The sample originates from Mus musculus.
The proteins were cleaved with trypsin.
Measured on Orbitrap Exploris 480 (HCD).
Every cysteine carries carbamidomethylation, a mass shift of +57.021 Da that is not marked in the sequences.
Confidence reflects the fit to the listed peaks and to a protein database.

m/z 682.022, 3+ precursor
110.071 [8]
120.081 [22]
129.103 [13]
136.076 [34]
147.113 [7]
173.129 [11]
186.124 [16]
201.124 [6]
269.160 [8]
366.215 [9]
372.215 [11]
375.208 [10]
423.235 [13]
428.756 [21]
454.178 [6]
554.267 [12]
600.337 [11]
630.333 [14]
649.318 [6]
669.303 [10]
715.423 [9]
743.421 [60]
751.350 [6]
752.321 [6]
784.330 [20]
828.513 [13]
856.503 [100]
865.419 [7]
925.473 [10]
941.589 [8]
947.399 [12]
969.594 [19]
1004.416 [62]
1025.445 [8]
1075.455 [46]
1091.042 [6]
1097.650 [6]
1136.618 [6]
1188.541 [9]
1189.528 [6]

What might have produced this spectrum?
RPYGVGLLIAGYDDMGPHI
Estimated confidence: 0.90
Could also be: none

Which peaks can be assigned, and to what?
y2 at 269.160, y3 at 366.215, y4 at 423.235, y6 at 669.303, y7 at 784.330, y8 at 947.399, y9 at 1004.416, y10 at 1075.455, y11 at 1188.541, b6 at 630.333, b7 at 743.421, b7++ at 372.215, b8 at 856.503, b8++ at 428.756, b9 at 969.594, b11 at 1097.650, a7 at 715.423, a8 at 828.513, a9 at 941.589, H immonium at 110.071, Y immonium at 136.076